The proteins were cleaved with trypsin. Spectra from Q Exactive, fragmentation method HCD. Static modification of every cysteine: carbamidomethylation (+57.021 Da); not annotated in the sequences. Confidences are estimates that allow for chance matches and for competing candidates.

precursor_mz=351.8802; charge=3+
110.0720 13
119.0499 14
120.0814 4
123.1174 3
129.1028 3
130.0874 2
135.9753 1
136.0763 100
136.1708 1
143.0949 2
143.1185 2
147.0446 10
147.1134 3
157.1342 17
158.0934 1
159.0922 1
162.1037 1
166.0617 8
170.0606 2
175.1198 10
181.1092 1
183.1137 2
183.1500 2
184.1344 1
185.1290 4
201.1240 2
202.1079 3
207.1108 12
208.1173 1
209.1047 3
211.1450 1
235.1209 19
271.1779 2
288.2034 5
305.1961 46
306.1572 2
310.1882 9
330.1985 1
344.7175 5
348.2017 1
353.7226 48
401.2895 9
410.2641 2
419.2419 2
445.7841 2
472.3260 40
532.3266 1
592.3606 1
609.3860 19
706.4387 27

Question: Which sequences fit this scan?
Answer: YALPHAILR
Certainty: 99%

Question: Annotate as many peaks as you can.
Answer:
imm(H): 110.07
imm(Y): 136.08
internal AL-CO: 157.13
y1-NH3: 158.09
y1: 175.12
internal HA-CO: 181.11
internal LP-CO: 183.15
internal AL: 185.13
a2: 207.11
internal HA: 209.10
internal LP: 211.15
internal PH: 235.12
y2-NH3: 271.18
y2: 288.20
y5(2+): 305.20
internal PHA: 306.16
internal LPH: 348.20
y6(2+): 353.72
y3: 401.29
y7(2+): 410.26
internal ALPH: 419.24
y8(2+): 445.78
y4: 472.33
internal PHAIL: 532.33
y5-NH3: 592.36
y5: 609.39
y6: 706.44

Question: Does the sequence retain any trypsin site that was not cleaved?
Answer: None.

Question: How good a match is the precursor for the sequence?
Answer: The expected m/z is 351.8783, making the error +5.4 ppm.